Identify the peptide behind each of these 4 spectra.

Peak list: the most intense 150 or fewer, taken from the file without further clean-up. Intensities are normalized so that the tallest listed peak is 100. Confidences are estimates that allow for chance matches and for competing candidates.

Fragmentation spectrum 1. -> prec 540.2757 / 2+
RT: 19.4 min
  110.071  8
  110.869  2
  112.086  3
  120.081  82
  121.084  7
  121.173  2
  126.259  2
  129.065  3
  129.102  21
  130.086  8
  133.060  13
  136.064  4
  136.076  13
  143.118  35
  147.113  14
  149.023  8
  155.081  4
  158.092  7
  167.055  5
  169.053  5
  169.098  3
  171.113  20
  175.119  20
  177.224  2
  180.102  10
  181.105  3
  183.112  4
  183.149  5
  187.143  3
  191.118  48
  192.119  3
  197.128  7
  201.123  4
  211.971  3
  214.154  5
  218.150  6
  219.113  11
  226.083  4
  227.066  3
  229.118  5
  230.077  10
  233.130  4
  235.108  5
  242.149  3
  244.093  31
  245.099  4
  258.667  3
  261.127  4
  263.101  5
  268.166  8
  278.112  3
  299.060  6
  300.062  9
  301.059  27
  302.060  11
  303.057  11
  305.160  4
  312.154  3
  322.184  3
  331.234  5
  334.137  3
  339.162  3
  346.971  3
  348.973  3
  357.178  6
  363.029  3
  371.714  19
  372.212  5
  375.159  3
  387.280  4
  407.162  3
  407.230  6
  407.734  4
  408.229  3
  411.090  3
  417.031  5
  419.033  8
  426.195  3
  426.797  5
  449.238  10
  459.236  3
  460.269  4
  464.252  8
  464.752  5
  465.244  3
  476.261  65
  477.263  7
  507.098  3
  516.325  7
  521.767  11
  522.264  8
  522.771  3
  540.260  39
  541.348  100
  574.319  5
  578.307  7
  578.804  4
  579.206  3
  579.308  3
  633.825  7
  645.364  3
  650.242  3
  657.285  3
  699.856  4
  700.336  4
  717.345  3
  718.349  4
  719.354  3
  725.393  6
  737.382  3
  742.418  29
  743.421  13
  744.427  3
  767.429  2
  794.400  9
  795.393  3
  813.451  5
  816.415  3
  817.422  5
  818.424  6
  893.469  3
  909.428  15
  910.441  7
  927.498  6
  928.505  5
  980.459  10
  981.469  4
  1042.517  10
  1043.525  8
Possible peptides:
  VADGYNELAK - secure
Theoretical neutral mass: 1078.5295 Da | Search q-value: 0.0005
Interpreted peaks:
m/z 129.102: y1-H2O
m/z 130.086: y1-NH3
m/z 136.076: immonium Y
m/z 143.118: a2
m/z 147.113: y1
m/z 171.113: b2
m/z 201.123: y2-NH3
m/z 218.150: y2
m/z 331.234: y3
m/z 574.319: y5
m/z 737.382: y6
m/z 794.400: y7
m/z 909.428: y8
m/z 980.459: y9
m/z 981.469: y9 isotope

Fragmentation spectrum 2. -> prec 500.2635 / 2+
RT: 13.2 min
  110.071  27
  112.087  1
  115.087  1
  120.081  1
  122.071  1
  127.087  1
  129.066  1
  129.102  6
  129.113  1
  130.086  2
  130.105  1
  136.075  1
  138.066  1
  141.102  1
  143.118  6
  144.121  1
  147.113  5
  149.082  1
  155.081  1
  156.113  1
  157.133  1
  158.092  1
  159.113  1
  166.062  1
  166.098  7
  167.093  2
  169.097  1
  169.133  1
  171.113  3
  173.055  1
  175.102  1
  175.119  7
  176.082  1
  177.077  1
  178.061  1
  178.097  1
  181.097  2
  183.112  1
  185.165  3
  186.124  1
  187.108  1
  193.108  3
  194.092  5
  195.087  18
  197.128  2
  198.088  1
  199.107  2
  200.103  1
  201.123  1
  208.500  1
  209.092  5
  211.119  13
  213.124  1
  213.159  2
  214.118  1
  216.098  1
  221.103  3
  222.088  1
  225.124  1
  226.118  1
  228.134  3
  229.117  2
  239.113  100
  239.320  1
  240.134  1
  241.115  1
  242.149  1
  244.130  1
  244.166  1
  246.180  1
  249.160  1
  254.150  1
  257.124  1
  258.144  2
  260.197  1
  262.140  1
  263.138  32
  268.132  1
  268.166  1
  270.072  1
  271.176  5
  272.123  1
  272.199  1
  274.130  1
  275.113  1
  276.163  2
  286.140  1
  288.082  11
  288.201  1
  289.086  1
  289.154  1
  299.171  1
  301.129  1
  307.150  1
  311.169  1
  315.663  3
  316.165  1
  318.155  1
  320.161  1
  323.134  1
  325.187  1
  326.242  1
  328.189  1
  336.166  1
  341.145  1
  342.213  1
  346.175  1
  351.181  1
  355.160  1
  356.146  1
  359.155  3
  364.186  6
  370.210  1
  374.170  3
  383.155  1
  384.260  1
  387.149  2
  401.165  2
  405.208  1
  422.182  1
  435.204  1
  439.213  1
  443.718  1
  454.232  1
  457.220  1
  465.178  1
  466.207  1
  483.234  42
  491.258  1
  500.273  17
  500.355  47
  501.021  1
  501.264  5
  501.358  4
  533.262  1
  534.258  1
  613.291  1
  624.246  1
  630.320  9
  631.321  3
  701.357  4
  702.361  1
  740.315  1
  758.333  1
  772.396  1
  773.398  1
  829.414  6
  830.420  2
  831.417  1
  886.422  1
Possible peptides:
  GLGAAPQETR - probable
Theoretical neutral mass: 998.5145 Da | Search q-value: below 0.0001
Interpreted peaks:
m/z 112.087: immonium R-NH3
m/z 129.113: immonium R
m/z 143.118: a2
m/z 144.121: a2 isotope
m/z 158.092: y1-NH3
m/z 171.113: b2
m/z 175.119: y1
m/z 228.134: b3
m/z 271.176: a4
m/z 276.163: y2
m/z 299.171: b4
m/z 307.150: y5-NH3++
m/z 315.663: y5++
m/z 316.165: y5++ isotope
m/z 342.213: a5
m/z 351.181: y6++
m/z 370.210: b5
m/z 405.208: y3
m/z 491.258: parent-H2O++
m/z 533.262: y4
m/z 613.291: y5-NH3
m/z 630.320: y5
m/z 631.321: y5 isotope
m/z 701.357: y6
m/z 702.361: y6 isotope
m/z 772.396: y7
m/z 773.398: y7 isotope
m/z 829.414: y8
m/z 830.420: y8 isotope
m/z 831.417: y8 2nd isotope

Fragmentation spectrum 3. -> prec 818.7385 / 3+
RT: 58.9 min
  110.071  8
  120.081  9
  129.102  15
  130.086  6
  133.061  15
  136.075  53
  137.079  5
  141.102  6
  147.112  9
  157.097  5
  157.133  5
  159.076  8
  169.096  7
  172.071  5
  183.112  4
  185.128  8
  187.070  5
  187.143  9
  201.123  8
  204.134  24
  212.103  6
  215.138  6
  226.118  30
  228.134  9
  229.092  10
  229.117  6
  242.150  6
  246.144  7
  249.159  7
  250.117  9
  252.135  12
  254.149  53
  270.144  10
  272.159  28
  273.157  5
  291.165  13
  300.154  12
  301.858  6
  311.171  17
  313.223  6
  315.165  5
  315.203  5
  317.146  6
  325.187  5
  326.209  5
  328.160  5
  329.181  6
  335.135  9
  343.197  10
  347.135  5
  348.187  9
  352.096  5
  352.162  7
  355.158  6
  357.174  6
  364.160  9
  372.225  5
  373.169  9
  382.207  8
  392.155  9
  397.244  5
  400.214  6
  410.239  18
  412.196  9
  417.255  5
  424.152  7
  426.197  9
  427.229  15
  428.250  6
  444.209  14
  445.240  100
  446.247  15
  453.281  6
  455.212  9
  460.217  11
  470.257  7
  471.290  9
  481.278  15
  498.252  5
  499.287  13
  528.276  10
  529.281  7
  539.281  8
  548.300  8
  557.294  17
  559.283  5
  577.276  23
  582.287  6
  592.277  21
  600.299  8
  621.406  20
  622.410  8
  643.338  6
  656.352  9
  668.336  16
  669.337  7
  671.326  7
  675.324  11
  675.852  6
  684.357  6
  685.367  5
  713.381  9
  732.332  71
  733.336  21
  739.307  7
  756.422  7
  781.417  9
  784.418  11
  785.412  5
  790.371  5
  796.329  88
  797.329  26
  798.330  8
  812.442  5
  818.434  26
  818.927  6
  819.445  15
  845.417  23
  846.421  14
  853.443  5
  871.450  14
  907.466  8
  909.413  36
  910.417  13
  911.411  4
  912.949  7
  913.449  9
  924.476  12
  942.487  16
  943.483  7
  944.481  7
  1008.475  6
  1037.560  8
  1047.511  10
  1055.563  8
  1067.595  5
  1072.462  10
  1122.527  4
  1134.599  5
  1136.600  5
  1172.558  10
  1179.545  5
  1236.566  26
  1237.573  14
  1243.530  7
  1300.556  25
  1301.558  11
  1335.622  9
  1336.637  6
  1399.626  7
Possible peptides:
  ASLAGVSGLDALVGGNYIGM[Oxidation]M[Oxidation]PGSGK - secure
Theoretical neutral mass: 2453.1930 Da | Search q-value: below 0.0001
Interpreted peaks:
m/z 129.102: y1-H2O
m/z 130.086: y1-NH3
m/z 136.075: immonium Y
m/z 137.079: immonium Y isotope
m/z 147.112: y1
m/z 157.097: GV internal
m/z 157.133: LA-CO internal
m/z 159.076: b2
m/z 172.071: GN internal
m/z 183.112: SL-H2O internal
m/z 185.128: LA internal
m/z 187.070: DA internal
m/z 201.123: SL internal
m/z 204.134: y2
m/z 228.134: AGV internal
m/z 229.092: GGN internal
m/z 229.117: LD internal
m/z 242.150: LAG internal
m/z 254.149: b3-H2O
m/z 272.159: b3
m/z 273.157: y3-H2O
m/z 291.165: y3
m/z 300.154: LDA internal
m/z 315.165: AGVS internal
m/z 315.203: a4
m/z 325.187: b4-H2O
m/z 328.160: VGGN internal
m/z 329.181: SLAG internal
m/z 335.135: GNY internal
m/z 343.197: b4
m/z 348.187: y4
m/z 352.096: GM[Oxidation]M[Oxidation] internal
m/z 357.174: GLDA internal
m/z 372.225: a5
m/z 373.169: SGLD internal
m/z 382.207: b5-H2O
m/z 392.155: GGNY internal
m/z 400.214: b5
m/z 427.229: y5-H2O
m/z 445.240: y5
m/z 446.247: y5 isotope
m/z 455.212: y9++
m/z 471.290: a6
m/z 481.278: b6-H2O
m/z 499.287: b6
m/z 528.276: y6-CH4SO
m/z 592.277: y6
m/z 643.338: b8
m/z 732.332: y8-CH4SO
m/z 733.336: y8-CH4SO isotope
m/z 739.307: y7
m/z 756.422: b9
m/z 796.329: y8
m/z 797.329: y8 isotope
m/z 798.330: y8 2nd isotope
m/z 845.417: y9-CH4SO
m/z 846.421: y9-CH4SO isotope
m/z 853.443: b10-H2O
m/z 871.450: b10
m/z 909.413: y9
m/z 910.417: y9 isotope
m/z 924.476: b11-H2O
m/z 942.487: b11
m/z 943.483: b11 isotope
m/z 944.481: b11 2nd isotope
m/z 1008.475: y10-CH4SO
m/z 1037.560: b12-H2O
m/z 1047.511: y22-H2O++
m/z 1055.563: b12
m/z 1122.527: y11-CH4SO
m/z 1179.545: y12-CH4SO
m/z 1236.566: y13-CH4SO
m/z 1237.573: y13-CH4SO isotope
m/z 1243.530: y12
m/z 1300.556: y13
m/z 1301.558: y13 isotope
m/z 1399.626: y14

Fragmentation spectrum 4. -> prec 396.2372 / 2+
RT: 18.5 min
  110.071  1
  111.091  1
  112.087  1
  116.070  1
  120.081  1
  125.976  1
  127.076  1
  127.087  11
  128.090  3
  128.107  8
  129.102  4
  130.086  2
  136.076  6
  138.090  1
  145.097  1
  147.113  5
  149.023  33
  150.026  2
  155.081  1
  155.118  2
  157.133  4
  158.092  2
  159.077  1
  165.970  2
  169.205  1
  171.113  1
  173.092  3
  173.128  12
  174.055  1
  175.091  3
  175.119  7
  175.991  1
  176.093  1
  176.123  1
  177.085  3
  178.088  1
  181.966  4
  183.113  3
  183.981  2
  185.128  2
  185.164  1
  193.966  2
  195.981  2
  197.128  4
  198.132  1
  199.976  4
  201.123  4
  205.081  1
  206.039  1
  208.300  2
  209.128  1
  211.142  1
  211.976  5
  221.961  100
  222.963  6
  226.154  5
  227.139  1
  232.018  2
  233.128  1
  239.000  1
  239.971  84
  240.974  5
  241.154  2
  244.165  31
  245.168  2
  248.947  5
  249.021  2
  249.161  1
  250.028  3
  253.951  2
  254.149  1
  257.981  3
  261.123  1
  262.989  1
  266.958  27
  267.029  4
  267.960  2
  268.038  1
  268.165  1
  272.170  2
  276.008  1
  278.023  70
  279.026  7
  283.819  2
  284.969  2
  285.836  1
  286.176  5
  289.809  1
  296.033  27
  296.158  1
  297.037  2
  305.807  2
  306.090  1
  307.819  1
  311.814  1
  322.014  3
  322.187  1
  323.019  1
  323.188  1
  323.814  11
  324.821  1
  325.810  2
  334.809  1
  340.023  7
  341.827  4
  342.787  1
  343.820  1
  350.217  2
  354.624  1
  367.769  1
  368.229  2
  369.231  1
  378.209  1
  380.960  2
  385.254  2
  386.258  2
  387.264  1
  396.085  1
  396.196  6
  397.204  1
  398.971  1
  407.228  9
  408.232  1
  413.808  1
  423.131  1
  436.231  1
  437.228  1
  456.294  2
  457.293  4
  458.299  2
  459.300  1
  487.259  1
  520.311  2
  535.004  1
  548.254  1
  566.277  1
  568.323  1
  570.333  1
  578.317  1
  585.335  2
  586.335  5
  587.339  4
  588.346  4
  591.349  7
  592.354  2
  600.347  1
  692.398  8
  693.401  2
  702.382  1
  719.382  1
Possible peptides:
  VTAIYPK - probable
Theoretical neutral mass: 790.4589 Da | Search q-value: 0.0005
Interpreted peaks:
m/z 129.102: y1-H2O
m/z 130.086: y1-NH3
m/z 136.076: immonium Y
m/z 147.113: y1
m/z 173.128: a2
m/z 183.113: b2-H2O
m/z 201.123: b2
m/z 226.154: y2-H2O
m/z 227.139: y2-NH3
m/z 244.165: y2
m/z 245.168: y2 isotope
m/z 254.149: b3-H2O
m/z 407.228: y3
m/z 408.232: y3 isotope
m/z 520.311: y4
m/z 591.349: y5
m/z 592.354: y5 isotope
m/z 692.398: y6
m/z 693.401: y6 isotope

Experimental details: The peptides come from proteins digested with trypsin. Setup: Q Exactive, HCD.